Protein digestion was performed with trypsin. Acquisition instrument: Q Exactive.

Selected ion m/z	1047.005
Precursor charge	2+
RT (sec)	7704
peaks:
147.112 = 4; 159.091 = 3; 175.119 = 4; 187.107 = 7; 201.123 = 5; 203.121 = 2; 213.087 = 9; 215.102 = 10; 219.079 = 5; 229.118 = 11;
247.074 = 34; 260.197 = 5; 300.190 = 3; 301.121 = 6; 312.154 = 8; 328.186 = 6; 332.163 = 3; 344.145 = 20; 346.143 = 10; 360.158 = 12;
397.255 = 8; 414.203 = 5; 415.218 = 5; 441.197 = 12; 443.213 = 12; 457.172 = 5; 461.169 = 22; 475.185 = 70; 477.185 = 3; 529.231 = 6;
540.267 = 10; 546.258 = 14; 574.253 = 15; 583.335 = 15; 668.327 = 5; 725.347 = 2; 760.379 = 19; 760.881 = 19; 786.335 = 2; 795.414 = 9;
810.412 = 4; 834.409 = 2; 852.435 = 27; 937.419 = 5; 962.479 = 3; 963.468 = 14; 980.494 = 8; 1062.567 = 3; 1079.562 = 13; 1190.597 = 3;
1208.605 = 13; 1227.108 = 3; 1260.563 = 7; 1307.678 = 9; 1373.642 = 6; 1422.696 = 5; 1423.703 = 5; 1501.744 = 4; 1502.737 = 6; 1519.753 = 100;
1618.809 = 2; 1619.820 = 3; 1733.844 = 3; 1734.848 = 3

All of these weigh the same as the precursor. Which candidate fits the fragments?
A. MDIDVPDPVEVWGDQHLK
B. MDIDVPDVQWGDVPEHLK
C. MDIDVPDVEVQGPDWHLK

C, peptide MDIDVPDVEVQGPDWHLK. Match counts for b and y ions: 14 for A, 15 for B and 20 for C.

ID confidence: 0.99
Annotation: 147.112 (y1); 159.091 (Imm-W); 187.107 (int(DV-CO)); 201.123 (int(DI-CO)); 213.087 (int(PD)); 215.102 (int(DV)); 219.079 (a2); 229.118 (int(DI)); 247.074 (b2); 260.197 (y2); 312.154 (int(DVP)); 328.186 (int(IDV)); 332.163 (a3); 344.145 (int(DID)); 360.158 (b3); 397.255 (y3); 441.197 (int(PDVE)); 443.213 (int(DIDV)); 457.172 (b4-H2O); 475.185 (b4); 540.267 (int(PDVEV)); 546.258 (a5); 574.253 (b5); 583.335 (y4); 668.327 (int(PDVEVQ)); 760.379 (y13++); 760.881 (y13++ iso1); 786.335 (b7); 795.414 (y6); 852.435 (y7); 962.479 (y8-H2O); 963.468 (y8-NH3); 980.494 (y8); 1079.562 (y9); 1190.597 (y10-H2O); 1208.605 (y10); 1307.678 (y11); 1422.696 (y12); 1423.703 (y12 iso1); 1501.744 (y13-H2O); 1502.737 (y13-NH3); 1519.753 (y13); 1618.809 (y14); 1619.820 (y14 iso1); 1733.844 (y15); 1734.848 (y15 iso1)